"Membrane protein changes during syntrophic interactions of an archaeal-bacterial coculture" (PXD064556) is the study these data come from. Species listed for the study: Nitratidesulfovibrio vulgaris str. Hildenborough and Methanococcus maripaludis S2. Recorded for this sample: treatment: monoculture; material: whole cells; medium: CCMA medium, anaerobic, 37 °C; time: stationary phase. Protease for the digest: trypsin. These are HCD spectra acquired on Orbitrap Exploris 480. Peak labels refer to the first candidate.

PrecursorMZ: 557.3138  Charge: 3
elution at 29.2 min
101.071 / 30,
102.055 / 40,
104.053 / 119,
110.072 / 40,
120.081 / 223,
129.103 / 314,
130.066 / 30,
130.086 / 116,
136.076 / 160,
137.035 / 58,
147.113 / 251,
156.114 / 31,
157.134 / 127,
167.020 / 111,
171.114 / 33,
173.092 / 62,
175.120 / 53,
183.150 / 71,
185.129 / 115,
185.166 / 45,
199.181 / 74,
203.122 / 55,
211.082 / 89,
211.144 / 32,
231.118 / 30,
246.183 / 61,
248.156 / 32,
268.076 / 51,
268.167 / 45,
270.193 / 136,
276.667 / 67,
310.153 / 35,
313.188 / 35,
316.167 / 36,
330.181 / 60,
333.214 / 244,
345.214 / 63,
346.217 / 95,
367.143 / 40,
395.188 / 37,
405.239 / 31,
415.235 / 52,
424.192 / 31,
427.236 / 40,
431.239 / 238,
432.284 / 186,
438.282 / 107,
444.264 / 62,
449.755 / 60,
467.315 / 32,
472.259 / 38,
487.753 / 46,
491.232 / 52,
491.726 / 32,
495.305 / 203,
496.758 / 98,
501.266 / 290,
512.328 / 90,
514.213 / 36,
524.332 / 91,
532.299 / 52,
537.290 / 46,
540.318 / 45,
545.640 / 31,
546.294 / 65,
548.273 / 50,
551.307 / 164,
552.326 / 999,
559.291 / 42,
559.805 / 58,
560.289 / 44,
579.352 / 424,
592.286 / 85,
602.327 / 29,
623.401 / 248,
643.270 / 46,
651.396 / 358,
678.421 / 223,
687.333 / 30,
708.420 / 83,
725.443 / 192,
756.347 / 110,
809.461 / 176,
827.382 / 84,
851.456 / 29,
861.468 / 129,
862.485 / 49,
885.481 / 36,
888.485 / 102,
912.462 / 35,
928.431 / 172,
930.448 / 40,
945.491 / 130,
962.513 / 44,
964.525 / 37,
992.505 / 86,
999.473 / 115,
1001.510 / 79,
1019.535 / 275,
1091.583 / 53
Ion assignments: 104.053 = M immonium; 110.072 = H immonium; 120.081 = F immonium; 129.103 = y1-H2O; 130.086 = y1-NH3; 147.113 = y1; 175.120 = b3-H2O++; 183.150 = internal LP-CO; 203.122 = internal MV-CO; 211.082 = internal GH(ox); 211.144 = internal LP; 231.118 = internal MV; 246.183 = y2; 248.156 = b5++; 270.193 = b2; 276.667 = b6++; 310.153 = internal VGH(ox); 333.214 = y3; 405.239 = y7++; 431.239 = b9++; 432.284 = y4; 438.282 = b4; 487.753 = b10-H2O++; 495.305 = b5; 496.758 = b10++; 501.266 = y9-H2O++; 524.332 = a6; 537.290 = b11-H2O++; 546.294 = b11++; 551.307 = precursor-H2O+++; 552.326 = b6; 559.805 = y10++; 579.352 = y5; 623.401 = a7; 651.396 = b7; 678.421 = y6; 708.420 = b8; 809.461 = y7; 861.468 = b9; 945.491 = y8-NH3; 962.513 = y8; 992.505 = b10; 1019.535 = y9; 1091.583 = b11
Putative peptide: RLPAGGVGH(ox)MVFVSVK
Conf.: probable, 95%
Mods: oxidation on H9 | Share of listed intensity explained: 66% | Backbone bonds with an ion: 13 of 15 | Protein match: Large ribosomal subunit protein uL14 (rpl14, Q6LXE3) | Organism: Methanococcus maripaludis | Stretches of unproven order: R1-L2, P3-A4